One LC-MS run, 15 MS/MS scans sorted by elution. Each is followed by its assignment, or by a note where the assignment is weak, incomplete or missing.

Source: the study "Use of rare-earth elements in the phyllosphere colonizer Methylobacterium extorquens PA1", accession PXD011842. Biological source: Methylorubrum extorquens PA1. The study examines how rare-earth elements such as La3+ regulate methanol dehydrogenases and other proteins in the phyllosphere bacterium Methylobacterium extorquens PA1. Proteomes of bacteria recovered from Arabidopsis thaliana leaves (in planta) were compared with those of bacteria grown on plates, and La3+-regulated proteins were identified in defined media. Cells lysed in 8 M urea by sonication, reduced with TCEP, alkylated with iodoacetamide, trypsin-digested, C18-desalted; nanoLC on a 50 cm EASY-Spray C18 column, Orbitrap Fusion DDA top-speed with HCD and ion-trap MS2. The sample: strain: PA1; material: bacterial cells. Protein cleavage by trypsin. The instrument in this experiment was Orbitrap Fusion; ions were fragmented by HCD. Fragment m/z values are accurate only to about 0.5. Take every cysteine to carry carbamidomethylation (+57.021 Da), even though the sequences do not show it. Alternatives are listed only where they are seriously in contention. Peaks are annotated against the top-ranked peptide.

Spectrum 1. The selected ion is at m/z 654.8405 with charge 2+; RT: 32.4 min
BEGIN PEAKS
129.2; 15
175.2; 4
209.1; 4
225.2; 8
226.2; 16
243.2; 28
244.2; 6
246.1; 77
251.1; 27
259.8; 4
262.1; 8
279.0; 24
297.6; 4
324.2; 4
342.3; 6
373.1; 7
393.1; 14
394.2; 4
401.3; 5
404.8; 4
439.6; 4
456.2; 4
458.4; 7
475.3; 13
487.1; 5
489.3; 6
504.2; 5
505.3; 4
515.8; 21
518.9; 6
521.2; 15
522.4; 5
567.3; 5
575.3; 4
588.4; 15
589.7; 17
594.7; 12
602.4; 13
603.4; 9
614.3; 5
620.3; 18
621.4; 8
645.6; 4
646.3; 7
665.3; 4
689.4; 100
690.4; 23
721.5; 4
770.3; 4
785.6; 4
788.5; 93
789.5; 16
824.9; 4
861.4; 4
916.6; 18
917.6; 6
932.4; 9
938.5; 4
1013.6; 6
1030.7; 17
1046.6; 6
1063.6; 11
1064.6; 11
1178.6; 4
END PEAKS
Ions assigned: y2 +AR at 246.1, y10^2 at 504.2, y12^2 +AV at 589.7, b4 at 373.1, b5 +N at 487.1, b11 at 1063.6, b6-17 at 567.3, b11-17 at 1046.6
Best hit: MAVANPAVPPDAR
P(correct): 75%

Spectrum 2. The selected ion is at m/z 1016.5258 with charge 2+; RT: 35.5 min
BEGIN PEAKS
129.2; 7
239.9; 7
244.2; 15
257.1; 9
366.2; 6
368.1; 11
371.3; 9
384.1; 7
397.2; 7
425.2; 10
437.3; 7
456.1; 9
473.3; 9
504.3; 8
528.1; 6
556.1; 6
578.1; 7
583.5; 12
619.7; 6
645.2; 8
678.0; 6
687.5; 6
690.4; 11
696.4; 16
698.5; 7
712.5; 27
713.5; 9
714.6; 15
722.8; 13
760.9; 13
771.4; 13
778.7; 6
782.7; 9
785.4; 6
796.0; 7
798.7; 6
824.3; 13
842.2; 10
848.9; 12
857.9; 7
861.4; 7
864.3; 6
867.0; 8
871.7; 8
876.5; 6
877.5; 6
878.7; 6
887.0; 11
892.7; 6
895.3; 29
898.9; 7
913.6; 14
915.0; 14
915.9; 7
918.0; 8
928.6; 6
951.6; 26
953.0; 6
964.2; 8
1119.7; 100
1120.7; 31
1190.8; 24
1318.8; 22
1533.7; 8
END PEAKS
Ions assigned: y2 +PK at 244.2, y5 +SAA at 473.3, y8 +PAA at 712.5, y11 +PAA at 951.6, y13 +PA at 1119.7, y14 +A at 1190.8, y16 +GA at 1318.8, y19 +GSA at 1533.7, b3 +LEQ at 371.3, b7 at 714.6, b8 +G at 771.4, b10 +AA at 913.6, y1-18 at 129.2, b7-18 at 696.4, b9-18 at 824.3, y8+i at 713.5, y13+i at 1120.7
Best hit: LEQQGSAGAAPAPAAPAASAAPK
P(correct): 99%
Protein's organism: Methylorubrum extorquens

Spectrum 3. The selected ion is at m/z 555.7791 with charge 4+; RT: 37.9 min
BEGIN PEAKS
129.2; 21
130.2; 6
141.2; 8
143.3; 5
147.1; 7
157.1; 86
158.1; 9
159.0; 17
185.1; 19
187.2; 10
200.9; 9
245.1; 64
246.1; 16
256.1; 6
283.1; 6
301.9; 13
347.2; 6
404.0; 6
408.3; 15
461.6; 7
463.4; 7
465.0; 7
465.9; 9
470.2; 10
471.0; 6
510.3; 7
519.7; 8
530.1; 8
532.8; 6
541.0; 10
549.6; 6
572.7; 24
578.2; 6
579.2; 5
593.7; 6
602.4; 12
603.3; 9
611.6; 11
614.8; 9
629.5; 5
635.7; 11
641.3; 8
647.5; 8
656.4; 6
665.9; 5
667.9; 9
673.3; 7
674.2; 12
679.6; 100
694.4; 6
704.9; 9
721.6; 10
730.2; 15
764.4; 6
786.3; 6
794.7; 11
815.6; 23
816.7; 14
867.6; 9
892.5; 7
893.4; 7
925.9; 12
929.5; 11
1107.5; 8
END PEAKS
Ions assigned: y1 +K at 147.1, y3 +SI at 347.2, y4 +Y at 510.3, y5 +H at 647.5, y7 +PA at 815.6, y7^2 at 408.3, y8 +N at 929.5, y10^2 +SK at 572.7, y12^2 +AD at 665.9, y13^2 +K at 730.2, y14^2 +E at 794.7, y16^2 +DF at 925.9, y17^3 +A at 641.3, y18^3 +D at 679.6, b2 +AI at 185.1, y1-18 at 129.2, b13-18^2 at 694.4, a2 at 157.1, y7+i at 816.7
Best hit: AIDADFEKADSKNPAHYSIK
P(correct): 99%

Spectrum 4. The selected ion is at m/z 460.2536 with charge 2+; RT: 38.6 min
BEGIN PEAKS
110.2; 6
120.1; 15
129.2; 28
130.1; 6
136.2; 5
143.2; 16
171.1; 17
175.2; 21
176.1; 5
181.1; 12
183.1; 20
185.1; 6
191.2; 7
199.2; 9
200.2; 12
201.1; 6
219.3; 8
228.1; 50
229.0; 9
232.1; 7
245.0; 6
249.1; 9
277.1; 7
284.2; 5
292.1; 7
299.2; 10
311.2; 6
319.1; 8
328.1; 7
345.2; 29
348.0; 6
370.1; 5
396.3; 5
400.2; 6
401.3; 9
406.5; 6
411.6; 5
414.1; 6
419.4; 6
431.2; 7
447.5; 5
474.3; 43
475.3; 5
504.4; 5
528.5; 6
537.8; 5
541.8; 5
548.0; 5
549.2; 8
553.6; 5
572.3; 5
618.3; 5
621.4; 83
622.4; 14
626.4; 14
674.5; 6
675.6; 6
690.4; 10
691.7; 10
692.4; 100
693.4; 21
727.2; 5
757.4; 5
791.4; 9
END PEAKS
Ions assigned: y1 +R at 175.2, y3 +AV at 345.2, y4 +E at 474.3, y5 +F at 621.4, y5^2 at 311.2, y6 +A at 692.4, y7 +V at 791.4, y7^2 at 396.3, b2 +GA at 129.2, b3 +V at 228.1, b4 +A at 299.2, a3 at 200.2, F immonium at 120.1, y4+i at 475.3, y5+i at 622.4, y6+i at 693.4
Best hit: GAVAFEAVR
P(correct): 99%

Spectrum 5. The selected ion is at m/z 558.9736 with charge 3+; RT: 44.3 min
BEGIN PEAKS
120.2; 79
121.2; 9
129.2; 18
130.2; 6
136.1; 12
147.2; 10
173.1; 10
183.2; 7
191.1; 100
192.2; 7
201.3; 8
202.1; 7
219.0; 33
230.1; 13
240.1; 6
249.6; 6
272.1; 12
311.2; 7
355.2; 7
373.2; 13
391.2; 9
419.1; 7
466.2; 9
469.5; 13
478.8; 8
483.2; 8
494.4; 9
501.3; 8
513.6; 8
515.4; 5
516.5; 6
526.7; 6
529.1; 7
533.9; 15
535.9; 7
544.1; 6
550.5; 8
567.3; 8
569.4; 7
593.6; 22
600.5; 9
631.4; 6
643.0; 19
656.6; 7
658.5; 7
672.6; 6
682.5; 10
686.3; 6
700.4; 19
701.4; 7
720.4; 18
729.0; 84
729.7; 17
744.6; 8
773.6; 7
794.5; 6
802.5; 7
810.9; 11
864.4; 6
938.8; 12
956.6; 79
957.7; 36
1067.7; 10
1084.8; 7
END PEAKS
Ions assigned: y1 +K at 147.2, y4 +KLK at 516.5, y5 +D at 631.4, y6 +L at 744.6, y8 +PD at 956.6, y8^2 at 478.8, y9 +Q at 1084.8, y10^2 +T at 593.6, y11^2 +V at 643.0, y12^2 +D at 700.4, y13^2 +G at 729.0, y14^2 +F at 802.5, b2 +AF at 219.0, b4 +GD at 391.2, b9^2 at 466.2, y1-18 at 129.2, y9-18^2 at 533.9, a2 at 191.1, b4-18 or y6^2 at 373.2, F immonium at 120.2, y8+i at 957.7
Best hit: AFGDVTQPDLDKLKK
P(correct): 99%
Protein's organism: Methylorubrum extorquens

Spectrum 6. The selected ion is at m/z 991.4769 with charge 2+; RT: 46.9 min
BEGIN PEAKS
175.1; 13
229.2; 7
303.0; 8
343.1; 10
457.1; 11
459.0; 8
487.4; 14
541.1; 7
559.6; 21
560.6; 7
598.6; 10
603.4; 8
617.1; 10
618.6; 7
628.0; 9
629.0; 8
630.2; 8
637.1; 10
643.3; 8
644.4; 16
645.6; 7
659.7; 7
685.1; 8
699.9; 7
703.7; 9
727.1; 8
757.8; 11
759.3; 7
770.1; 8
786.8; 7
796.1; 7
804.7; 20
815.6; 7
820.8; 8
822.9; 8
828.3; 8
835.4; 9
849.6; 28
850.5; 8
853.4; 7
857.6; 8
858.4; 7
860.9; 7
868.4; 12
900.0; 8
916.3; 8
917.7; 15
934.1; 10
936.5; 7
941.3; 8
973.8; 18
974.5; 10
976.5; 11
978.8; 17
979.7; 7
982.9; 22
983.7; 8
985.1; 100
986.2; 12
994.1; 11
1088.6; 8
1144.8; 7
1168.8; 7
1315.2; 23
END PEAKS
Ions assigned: y1 +R at 175.1, y4 +QAI at 487.4, y7 +AMD at 804.7, y8 +I at 917.7, y10 +NH at 1168.8, y16^2 at 849.6, precursor-18^2 at 982.9
Best hit: FHGGGTAWNHIAMDQAIR
P(correct): 90%

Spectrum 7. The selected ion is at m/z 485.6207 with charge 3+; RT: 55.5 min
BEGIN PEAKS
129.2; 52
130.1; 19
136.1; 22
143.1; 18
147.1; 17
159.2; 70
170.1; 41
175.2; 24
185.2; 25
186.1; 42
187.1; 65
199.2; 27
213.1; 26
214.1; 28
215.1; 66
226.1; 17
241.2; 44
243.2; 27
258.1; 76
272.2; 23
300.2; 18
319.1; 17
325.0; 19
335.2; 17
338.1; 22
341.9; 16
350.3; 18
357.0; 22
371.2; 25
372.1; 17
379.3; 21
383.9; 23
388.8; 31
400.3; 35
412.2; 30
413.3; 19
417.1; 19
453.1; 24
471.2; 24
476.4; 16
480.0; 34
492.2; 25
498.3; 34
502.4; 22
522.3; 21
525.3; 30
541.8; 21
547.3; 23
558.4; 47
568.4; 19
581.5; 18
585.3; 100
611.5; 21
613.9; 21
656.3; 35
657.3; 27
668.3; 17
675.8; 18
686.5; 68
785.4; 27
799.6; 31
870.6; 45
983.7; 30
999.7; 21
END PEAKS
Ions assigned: y1 +R at 175.2, y2 +P at 272.2, y3 +K at 400.3, y4 +A at 471.2, y5 +S at 558.4, y6 +Q at 686.5, y7 +L at 799.6, y8 +A at 870.6, y9 +L at 983.7, y10^2 +V at 541.8, b6 at 656.3, a2 at 258.1, b5 or y11^2 at 585.3, precursor-18^3 at 480.0, W immonium at 159.2
Best hit: WVSVLALQSAKPR
P(correct): 99%

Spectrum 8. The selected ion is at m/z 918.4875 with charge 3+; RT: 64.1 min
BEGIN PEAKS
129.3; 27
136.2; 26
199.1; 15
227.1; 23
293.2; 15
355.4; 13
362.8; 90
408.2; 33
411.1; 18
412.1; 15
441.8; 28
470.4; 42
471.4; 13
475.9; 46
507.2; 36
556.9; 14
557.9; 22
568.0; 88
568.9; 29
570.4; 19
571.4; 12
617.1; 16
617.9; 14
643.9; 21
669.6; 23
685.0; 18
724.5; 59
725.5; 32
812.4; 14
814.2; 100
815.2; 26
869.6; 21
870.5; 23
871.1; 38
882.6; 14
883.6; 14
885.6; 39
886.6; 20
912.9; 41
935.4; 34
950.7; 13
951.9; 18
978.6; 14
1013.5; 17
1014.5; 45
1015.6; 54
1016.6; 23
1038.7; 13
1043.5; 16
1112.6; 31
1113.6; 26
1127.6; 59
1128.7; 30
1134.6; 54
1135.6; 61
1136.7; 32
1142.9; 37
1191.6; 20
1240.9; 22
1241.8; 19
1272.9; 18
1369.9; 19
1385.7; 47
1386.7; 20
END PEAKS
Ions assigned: y4 at 470.4, y6 +AQ at 669.6, y8 +SE at 885.6, y9 +E at 1014.5, y10 +L at 1127.6, y15^3 at 556.9, b12^2 at 643.9, b13 +V at 1385.7, b15^2 +KI at 814.2, b16^2 +L at 870.5, b17^2 +E at 935.4, b18^2 +S at 978.6, b21^2 +EAQ at 1142.9, b23^2 +PV at 1240.9, precursor-18^3 at 912.9, y4+i at 471.4, y8+i at 886.6, y10+i at 1128.7, b13+i at 1386.7
Best hit: LTSQADARQDEAVKILESEAQPVVR
P(correct): 90%
Protein's organism: Methylorubrum extorquens

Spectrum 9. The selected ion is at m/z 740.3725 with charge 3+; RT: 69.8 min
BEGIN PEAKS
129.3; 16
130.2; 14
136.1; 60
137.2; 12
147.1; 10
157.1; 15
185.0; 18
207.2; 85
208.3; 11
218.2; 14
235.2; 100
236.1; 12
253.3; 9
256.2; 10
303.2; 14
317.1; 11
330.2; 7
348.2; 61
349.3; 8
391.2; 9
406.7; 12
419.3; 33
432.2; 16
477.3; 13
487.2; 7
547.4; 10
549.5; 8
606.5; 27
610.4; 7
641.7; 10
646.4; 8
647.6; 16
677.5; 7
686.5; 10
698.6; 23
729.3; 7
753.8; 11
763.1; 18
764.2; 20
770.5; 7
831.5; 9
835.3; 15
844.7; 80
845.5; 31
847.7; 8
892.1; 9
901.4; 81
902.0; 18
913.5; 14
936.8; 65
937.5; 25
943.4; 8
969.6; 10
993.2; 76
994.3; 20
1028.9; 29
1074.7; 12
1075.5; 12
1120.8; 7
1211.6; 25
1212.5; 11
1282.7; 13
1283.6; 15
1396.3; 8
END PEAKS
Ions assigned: y1 +K at 147.1, y2 +A at 218.2, y3 +V at 317.1, y4 +D at 432.2, y5 +D at 547.4, y6 +V at 646.4, y8 +GQ at 831.5, y11 +HDQ at 1211.6, y11^2 at 606.5, y12 +A at 1282.7, y12^2 at 641.7, y13^2 +L at 698.6, y14^2 +E at 763.1, y15^2 +Y at 844.7, y16^2 +L at 901.4, y17^2 +A at 936.8, y18^2 +L at 993.2, b2 +YA at 235.2, b3 +L at 348.2, b4 +A at 419.3, b8 at 937.5, y14-18^2 at 753.8, y16-18^2 at 892.1, b3-18 at 330.2, b6-18 at 677.5, a2 at 207.2, a4 at 391.2, Y immonium at 136.1, y11+i at 1212.5
Best hit: YALALYELAHDQGQVDDVAK
P(correct): 99%
Protein's organism: Methylorubrum extorquens

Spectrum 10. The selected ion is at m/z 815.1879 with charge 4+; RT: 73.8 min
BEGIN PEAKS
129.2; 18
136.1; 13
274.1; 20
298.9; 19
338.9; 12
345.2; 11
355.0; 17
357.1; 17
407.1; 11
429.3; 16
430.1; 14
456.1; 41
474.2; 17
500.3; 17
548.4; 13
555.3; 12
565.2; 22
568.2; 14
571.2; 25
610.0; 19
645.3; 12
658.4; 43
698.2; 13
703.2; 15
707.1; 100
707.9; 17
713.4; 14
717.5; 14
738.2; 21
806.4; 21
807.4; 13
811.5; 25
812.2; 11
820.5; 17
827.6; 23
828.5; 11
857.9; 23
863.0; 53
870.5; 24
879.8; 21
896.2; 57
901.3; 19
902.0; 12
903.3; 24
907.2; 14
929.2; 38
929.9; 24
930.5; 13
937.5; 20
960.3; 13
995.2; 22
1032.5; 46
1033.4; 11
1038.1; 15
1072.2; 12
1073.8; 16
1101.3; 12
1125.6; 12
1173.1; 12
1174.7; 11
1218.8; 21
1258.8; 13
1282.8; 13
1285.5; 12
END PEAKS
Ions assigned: y3 +PTK at 345.2, y5 +PE at 571.2, y7 +AA at 713.4, y13 at 1282.8, y18^2 at 901.3, y22^2 at 1173.1, y25^3 +AGI at 863.0, y26^3 +V at 896.2, b3 +SGE at 274.1, b16^2 at 806.4, b17^2 +Q at 870.5, b31^3 at 1038.1, y1-18 at 129.2, b6-18 at 555.3, b4-18 or y7^2 at 357.1, y4 or b5 at 474.2, y27^3 or b28^3 at 929.2
Best hit: SGETVVVAGIQFLRPGQHVALAAQDAAPEPTK
P(correct): 99%

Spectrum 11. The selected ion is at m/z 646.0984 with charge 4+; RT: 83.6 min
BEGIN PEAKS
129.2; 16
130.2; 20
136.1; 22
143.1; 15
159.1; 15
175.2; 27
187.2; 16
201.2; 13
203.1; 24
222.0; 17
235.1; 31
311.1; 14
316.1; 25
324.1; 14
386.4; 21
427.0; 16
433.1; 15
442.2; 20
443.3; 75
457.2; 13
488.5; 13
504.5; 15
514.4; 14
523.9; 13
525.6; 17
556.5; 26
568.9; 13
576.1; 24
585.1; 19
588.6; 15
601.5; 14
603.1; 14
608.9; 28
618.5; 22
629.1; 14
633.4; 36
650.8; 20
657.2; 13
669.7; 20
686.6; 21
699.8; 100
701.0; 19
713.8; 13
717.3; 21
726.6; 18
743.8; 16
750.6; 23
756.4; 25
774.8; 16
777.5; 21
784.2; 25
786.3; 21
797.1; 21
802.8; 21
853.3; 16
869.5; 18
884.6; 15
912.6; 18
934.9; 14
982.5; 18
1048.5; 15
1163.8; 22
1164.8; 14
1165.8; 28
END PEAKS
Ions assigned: y1 +R at 175.2, y4 +PGN at 443.3, y11 at 1163.8, y13^2 +PH at 699.8, y17^2 at 934.9, b2 +MA at 203.1, y11+i at 1164.8
Best hit: MALIEGVFHADPHPGNLLILPGNR
P(correct): 90%

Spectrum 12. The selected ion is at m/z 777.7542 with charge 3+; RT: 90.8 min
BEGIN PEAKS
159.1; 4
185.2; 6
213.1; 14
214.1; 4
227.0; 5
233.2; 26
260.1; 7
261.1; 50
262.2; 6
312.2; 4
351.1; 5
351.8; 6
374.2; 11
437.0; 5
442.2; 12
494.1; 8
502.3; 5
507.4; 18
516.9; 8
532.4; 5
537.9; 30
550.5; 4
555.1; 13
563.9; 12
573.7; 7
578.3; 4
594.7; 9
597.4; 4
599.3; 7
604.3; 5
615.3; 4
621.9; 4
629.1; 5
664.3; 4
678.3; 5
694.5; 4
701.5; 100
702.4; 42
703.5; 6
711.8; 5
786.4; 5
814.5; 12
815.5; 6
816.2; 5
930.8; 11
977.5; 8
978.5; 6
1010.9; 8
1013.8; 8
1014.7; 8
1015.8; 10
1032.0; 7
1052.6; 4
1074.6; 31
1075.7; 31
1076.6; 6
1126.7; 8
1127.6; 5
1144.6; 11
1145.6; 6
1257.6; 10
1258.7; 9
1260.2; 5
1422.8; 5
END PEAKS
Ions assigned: y2 +LK at 260.1, y6 at 604.3, y7 +P at 701.5, y8 +I at 814.5, y9 +Y at 977.5, y10 +P at 1074.6, y10^2 at 537.9, y11^2 +L at 594.7, b10 at 1144.6, b11 +L at 1257.6, b14^2 +PYI at 816.2, b9-18^2 at 507.4, b10-18 at 1126.7, b10-18^2 at 563.9, y7+i at 702.4, y8+i at 815.5, y9+i at 978.5, b10-18+i at 1127.6, b10+i at 1145.6, b11+i at 1258.7
Best hit: GSVCYLHLTLLPYIPSAGELK
P(correct): 90%
Protein's organism: Methylorubrum extorquens

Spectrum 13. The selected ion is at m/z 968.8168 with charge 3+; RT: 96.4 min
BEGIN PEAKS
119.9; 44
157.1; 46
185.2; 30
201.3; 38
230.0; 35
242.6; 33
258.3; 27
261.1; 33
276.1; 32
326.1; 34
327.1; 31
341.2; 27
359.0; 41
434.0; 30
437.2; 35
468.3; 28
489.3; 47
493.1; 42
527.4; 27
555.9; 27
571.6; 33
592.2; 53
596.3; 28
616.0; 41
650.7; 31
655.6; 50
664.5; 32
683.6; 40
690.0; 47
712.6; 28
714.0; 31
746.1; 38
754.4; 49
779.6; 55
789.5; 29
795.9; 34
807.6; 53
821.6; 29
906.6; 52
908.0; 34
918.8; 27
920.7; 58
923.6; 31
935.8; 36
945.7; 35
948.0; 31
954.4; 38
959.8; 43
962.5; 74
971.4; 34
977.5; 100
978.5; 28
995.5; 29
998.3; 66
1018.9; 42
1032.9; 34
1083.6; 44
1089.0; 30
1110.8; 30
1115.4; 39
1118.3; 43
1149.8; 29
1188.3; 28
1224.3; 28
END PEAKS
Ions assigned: y2 +EK at 276.1, y6 at 807.6, y7 +V at 906.6, y8 +A at 977.5, y10 +TA at 1149.8, b3 +RAL at 341.2, b6 +PLL at 664.5, b7 +D at 779.6, b13^2 at 712.6, y2-18 at 258.3, y6-18 at 789.5, y8+i at 978.5
Best hit: RALPLLDLTDLSDACTTAAVEELCEK
P(correct): 90%
Protein's organism: Methylorubrum extorquens

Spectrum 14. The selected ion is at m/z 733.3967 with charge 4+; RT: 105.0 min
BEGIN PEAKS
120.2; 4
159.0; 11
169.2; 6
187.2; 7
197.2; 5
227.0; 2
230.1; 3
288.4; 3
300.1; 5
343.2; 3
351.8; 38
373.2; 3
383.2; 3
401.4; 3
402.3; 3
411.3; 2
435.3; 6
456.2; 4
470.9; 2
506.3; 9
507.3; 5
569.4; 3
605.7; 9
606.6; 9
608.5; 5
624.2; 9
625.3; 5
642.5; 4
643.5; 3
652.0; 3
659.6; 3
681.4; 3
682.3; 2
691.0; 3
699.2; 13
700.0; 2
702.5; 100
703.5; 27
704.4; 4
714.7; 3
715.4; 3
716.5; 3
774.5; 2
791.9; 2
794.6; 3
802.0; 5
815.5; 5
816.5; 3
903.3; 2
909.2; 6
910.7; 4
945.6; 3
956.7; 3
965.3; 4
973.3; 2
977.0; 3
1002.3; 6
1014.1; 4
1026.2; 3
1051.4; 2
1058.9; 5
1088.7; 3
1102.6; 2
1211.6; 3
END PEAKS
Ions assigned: y2 +LR at 288.4, y3 +F at 435.3, y4 +A at 506.3, y6 +PV at 702.5, y6^2 at 351.8, y7 +L at 815.5, y19^2 at 1088.7, b2 +SV at 187.2, b4 +LT at 401.4, b6 +QI at 642.5, b2-18 at 169.2, b4-18 at 383.2, a2 at 159.0, F immonium at 120.2, y6+i at 703.5, y7+i at 816.5
Best hit: SVLTQIIFEQENKAGDDNLLPVAFLR
P(correct): 90%
Protein's organism: Methylorubrum extorquens

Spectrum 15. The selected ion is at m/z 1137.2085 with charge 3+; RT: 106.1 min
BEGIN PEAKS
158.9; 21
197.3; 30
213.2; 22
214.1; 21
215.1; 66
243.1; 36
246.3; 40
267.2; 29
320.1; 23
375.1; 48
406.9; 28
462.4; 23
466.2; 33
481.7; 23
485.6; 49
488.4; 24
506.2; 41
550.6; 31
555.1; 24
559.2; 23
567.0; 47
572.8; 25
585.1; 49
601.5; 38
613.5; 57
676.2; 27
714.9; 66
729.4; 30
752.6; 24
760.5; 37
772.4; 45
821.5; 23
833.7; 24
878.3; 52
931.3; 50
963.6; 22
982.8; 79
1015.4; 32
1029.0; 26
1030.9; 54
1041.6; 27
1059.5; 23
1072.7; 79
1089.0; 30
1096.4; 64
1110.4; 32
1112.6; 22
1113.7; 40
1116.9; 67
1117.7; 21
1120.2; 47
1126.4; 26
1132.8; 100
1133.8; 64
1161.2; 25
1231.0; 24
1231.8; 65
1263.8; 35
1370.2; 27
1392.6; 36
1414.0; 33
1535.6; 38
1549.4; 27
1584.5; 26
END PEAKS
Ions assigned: y2 +AR at 246.3, y3 +E at 375.1, y4 +L at 488.4, y5 +L at 601.5, y9^2 at 559.2, y15^2 at 878.3, y28^2 at 1584.5, b2 +EI at 243.1, b10-17 at 1059.5, b22-18^2 at 1231.8, a2 at 215.1, y9 or y19^2 at 1116.9, W immonium at 158.9
Best hit: EIVNESADFATHDPEPDPSELWTDILLEAR
P(correct): 90%
Protein's organism: Methylorubrum extorquens